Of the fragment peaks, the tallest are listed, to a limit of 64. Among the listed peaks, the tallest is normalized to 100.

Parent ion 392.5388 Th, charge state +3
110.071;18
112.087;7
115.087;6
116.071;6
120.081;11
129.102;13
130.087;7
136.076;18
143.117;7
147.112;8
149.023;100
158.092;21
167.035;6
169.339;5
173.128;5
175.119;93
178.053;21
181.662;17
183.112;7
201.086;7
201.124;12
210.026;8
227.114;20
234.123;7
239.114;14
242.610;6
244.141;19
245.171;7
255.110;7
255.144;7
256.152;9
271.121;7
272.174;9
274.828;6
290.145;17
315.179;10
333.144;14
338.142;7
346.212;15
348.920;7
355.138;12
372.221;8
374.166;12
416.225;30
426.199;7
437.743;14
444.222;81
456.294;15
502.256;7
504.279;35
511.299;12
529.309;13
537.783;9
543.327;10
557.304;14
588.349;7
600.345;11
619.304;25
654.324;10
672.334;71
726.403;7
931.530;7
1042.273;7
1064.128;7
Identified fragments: 175.12 y1, 290.15 y2, 504.28 y4, 619.30 y5, 244.14 b2, 315.18 b3, 158.09 b3++, 444.22 b4, 557.30 b5, 672.33 b6, 374.17 y3-NH3, 227.11 b2-NH3, 654.32 b6-H2O, 416.23 a4, 529.31 a5, 201.09 int(AE), 112.09 immonium R-NH3
Proposed sequence: SRAELDLTDR [0.99]
Share of listed intensity explained: 47%
Backbone bonds with an ion: 7 of 9
From protein: GDP-L-fucose synthase (epiA, P71791)
Order not fixed by the main ion series: S1-R2, L7-T8

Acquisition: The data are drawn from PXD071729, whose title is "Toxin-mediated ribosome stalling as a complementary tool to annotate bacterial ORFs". Sample source (organism): Mycobacterium tuberculosis H37Rv. Digest: trypsin. Acquisition instrument: Orbitrap Eclipse.